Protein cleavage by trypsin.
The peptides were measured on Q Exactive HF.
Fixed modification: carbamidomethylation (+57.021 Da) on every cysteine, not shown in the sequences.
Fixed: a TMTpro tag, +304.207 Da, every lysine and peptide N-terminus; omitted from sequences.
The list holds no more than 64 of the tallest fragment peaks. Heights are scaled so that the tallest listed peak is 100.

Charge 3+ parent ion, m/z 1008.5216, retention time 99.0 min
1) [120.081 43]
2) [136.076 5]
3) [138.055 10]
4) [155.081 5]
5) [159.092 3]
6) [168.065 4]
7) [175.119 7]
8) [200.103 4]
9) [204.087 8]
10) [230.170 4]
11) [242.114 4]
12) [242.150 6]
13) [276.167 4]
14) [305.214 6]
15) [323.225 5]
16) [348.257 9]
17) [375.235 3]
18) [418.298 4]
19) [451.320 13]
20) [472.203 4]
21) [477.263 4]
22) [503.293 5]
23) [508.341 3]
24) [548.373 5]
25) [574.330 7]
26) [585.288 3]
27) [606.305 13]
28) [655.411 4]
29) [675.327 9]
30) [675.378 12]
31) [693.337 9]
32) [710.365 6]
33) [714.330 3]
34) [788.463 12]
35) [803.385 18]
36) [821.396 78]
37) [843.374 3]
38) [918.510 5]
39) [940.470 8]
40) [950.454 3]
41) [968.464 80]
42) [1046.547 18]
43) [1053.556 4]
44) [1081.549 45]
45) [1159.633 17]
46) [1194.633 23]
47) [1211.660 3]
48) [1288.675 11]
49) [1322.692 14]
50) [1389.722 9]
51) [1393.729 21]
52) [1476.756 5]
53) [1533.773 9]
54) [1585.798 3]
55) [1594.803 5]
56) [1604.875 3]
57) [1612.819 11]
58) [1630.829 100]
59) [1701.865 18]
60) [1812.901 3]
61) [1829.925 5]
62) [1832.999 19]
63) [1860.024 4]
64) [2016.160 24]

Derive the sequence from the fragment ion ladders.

Taking the precursor at m/z 1008.5216 with its charge of 3+, we get a neutral mass of 3022.543 Da.

The y series goes from the C-terminus, and its starting value is water plus a proton (19.018):
y1 175.119: +156.101 = R
y2 276.167: +101.048 = T
y3 375.235: +99.068 = V
y4 503.293: +128.058 = Q
y5 574.330: +71.037 = A
y6 675.378: +101.048 = T
y7 788.463: +113.085 = L/I
y9 1046.547: +258.084 = a mass that would fit E + E
y10 1159.633: +113.086 = L/I
y11 1288.675: +129.042 = E
y12 1389.722: +101.047 = T
y13 1476.756: +87.034 = S
y14 1533.773: +57.017 = G
y15 1630.829: +97.056 = P
y16 1701.865: +71.036 = A
y17 1829.925: +128.060 = Q
The whole peptide (MH+) lies 1193.63 above the last y ion, matching a gap that this step does not resolve

b series, N-terminal end first, starting from the mass of a proton (1.007):
b2 477.263: +476.256 = a gap (could be D + G, after taking off the terminal +304.21, in either order)
b3 606.305: +129.042 = E
b4 693.337: +87.032 = S
b5 821.396: +128.059 = Q
b6 968.464: +147.068 = F
b7 1081.549: +113.085 = L/I
b8 1194.633: +113.084 = L/I
b9 1322.692: +128.059 = Q
b10 1393.729: +71.037 = A

Reading, N- to C-terminus: <gap 476.256>ESQFLLQAPGSTEL<gap 258.084>LTAQVTR (unresolved stretches are given as masses). I and L are not distinguished.

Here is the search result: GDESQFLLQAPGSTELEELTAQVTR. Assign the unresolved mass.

476.256: (tmtpro)-GD, 476.256 by calculation
258.084: EE, 258.085 by calculation
Its calculated mass is 3022.542 Da, and the precursor gives 3022.543.

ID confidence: near certain
Fragment matches:
- y15, 1630.829
- b6, 968.464
- b5, 821.396
- b7, 1081.549
- immonium F, 120.081
- b8, 1194.633
- b10, 1393.729
- y9, 1046.547
- y16, 1701.865
- b5-H2O, 803.385
- y10, 1159.633
- b9, 1322.692
- b3, 606.305
- y7, 788.463
- y6, 675.378
- y15-H2O, 1612.819
- y11, 1288.675
- b4, 693.337
- b4-H2O, 675.327
- y14, 1533.773
- y12, 1389.722
- a6, 940.470
- y5, 574.330
- y1, 175.119
- whole tag, 305.214
- int LQ, 242.150
- y17, 1829.925
- int PG, 155.081
- y4, 503.293
- y13, 1476.756
- b2, 477.263
- y2, 276.167
- a7, 1053.556
- int PGSTE, 472.203
- int QA, 200.103
- int PGS, 242.114
- b6-H2O, 950.454
- y3, 375.235
- int PGSTEL, 585.288
- y17-NH3, 1812.901